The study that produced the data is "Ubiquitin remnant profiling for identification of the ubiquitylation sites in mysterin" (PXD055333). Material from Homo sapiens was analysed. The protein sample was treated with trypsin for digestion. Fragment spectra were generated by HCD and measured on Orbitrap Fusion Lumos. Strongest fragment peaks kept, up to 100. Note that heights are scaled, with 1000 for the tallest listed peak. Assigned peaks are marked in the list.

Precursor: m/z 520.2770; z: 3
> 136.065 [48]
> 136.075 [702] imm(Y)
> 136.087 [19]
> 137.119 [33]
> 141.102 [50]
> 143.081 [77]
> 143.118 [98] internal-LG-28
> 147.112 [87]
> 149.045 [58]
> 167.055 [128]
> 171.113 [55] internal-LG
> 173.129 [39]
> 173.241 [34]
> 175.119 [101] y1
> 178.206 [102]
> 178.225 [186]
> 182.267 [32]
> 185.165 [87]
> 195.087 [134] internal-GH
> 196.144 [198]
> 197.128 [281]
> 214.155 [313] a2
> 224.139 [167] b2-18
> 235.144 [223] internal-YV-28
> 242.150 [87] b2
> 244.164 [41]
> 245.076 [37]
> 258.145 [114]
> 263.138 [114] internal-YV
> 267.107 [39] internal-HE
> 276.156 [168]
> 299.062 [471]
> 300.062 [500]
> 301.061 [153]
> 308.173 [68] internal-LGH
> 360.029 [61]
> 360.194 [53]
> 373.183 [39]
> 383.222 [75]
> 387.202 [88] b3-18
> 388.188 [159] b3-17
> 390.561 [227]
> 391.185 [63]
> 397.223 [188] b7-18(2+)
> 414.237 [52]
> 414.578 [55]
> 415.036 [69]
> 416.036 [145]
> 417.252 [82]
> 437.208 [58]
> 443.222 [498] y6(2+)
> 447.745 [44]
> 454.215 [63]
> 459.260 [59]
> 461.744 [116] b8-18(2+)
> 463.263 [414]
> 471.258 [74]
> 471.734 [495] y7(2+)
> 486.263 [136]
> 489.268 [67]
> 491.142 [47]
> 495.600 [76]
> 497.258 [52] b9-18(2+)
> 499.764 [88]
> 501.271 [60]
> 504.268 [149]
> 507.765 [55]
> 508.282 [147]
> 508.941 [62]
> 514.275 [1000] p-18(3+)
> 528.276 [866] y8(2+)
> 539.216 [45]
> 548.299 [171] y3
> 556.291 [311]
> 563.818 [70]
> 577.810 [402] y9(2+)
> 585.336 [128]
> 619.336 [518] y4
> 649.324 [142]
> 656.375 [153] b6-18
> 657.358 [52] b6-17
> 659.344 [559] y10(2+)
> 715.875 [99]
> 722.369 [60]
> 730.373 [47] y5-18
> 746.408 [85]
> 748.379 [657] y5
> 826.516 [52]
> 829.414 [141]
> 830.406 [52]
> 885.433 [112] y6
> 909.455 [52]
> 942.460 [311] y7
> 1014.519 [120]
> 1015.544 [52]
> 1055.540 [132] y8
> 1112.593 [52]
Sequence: QLYVLGHEAMK[+114.0429]R (prob. 99%)
Modified residues: a diglycine remnant of ubiquitin on K11
Formula: C68H111N21O19S
Matched intensity: 56%
Bond coverage: 9 of 11
Protein: Ubiquitin-like modifier-activating enzyme 1 (UBA1, P22314)
Location: 58-69
Protein's organism: Homo sapiens
Observed mass: 1557.809 Da
Stretches of unproven order: Q1-L2, M10-K11